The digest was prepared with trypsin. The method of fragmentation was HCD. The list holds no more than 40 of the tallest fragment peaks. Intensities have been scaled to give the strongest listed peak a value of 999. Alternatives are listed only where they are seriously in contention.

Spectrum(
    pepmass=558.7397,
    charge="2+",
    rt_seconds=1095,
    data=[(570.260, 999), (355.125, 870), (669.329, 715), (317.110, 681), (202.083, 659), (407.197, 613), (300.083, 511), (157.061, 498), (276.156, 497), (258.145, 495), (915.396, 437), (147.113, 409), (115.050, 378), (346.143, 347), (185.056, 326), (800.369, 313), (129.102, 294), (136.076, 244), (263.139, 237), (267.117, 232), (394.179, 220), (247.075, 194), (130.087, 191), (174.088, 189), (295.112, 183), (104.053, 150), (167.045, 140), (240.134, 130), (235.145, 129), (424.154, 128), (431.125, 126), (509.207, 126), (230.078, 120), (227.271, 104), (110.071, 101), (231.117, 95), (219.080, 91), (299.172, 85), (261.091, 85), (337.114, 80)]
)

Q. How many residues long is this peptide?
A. It has 9 residues.

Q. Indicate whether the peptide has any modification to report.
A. No, nothing to report.

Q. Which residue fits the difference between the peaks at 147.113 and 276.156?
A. Taking the difference yields 129.043, in agreement with glutamate (E), residue mass 129.043.

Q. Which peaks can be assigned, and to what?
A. y_1 at 147.113; y_2 at 276.156; y_3 at 407.197; y_4 at 570.260; y_5 at 669.329; y_6 at 800.369; y_7 at 915.396; b_2 at 202.083; b_3 at 317.110; y_1-H2O at 129.102; y_1-NH3 at 130.087; y_2-H2O at 258.145; b_2-NH3 at 185.056; b_3-NH3 at 300.083; b_4-NH3 at 431.125; a_2 at 174.088; internal-DM-CO at 219.080; internal-ND at 230.078; internal-MV at 231.117; internal-VY-CO at 235.145; internal-DM at 247.075; internal-ME at 261.091; internal-VY at 263.139; internal-YM-CO at 267.117; internal-YM at 295.112; internal-DMV at 346.143; internal-MVY at 394.179; internal-YME at 424.154; internal-DMVY at 509.207; Imm-M at 104.053; Imm-Y at 136.076

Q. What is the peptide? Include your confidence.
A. {"SNDMVYMEK": "very strong, 99%"}

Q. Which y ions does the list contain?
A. y1, y2, y3, y4, y5, y6 and y7.

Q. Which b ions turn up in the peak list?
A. b2 and b3.

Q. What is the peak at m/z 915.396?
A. What appears at m/z 915.396 is y_7, namely the last 7 residues (DMVYMEK), charge 1+.

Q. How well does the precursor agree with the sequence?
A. m/z (calc) = 558.7386; error = +1.9 ppm.